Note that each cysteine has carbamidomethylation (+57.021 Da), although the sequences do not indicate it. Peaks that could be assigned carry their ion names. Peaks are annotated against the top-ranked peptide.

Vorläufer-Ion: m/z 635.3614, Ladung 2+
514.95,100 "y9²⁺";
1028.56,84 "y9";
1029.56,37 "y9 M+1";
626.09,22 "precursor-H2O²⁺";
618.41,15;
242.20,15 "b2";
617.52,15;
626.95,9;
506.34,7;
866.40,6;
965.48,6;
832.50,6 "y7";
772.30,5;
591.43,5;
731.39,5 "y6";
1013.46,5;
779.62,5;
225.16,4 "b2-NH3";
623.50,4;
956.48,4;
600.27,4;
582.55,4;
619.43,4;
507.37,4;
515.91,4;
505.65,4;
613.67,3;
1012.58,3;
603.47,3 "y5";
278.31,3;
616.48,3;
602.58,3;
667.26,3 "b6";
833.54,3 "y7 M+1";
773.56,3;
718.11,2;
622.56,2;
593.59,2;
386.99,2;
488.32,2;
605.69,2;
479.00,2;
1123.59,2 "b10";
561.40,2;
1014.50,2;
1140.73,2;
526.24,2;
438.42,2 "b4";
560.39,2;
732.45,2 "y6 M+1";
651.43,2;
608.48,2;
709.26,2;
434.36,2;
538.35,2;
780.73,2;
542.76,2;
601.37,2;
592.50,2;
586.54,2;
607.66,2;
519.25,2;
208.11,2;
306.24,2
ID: LQPVTQTQNLK (high)
Modified residues: none | Error: -0.5 ppm | Cleavages seen: 5 of 10 | Protein: Low-density lipoprotein receptor-related protein 4 (CGI_10018781, K1QV93) | Protein positions: 1431-1441 | Species: Magallana gigas | Observed mass: 1268.708 Da | Residues the ladder does not order: L1-Q2, P3-V4, T7-L10

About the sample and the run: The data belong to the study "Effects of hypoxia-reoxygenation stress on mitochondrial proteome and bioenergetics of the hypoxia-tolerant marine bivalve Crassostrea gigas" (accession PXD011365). Sample origin: Magallana gigas. Sample details: material: gill mitochondria; extract: phosphoprotein-enriched mitochondrial proteins. The peptides come from proteins digested with trypsin. Fragment m/z values are accurate only to about 0.5.